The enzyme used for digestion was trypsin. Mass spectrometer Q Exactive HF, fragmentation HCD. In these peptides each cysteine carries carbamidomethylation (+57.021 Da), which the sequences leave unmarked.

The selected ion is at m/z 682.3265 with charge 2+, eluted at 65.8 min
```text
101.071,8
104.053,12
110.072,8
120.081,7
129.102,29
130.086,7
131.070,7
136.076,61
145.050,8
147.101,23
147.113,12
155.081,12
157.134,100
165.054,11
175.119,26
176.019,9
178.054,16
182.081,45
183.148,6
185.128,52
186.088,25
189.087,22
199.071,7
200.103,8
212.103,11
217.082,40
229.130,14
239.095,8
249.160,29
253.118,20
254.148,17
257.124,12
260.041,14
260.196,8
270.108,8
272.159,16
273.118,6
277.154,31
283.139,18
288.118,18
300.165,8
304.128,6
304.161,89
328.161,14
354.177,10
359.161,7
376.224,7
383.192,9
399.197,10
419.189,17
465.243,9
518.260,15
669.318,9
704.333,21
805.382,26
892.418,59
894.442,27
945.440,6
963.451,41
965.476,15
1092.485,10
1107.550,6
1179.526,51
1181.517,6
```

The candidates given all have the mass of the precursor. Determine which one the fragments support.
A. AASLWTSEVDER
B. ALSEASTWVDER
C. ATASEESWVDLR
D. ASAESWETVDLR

B, which is ALSEASTWVDER.

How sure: near certain
Interpreted peaks:
175.119 → y1
304.161 → y2
419.189 → y3
518.260 → y4
704.333 → y5
805.382 → y6
892.418 → y7
963.451 → y8
1092.485 → y9
1179.526 → y10
185.128 → b2
272.159 → b3
945.440 → y8-H2O
254.148 → b3-H2O
383.192 → b4-H2O
157.134 → a2
189.087 → int ST
199.071 → int SE-H2O
217.082 → int SE
270.108 → int SEA-H2O
288.118 → int SEA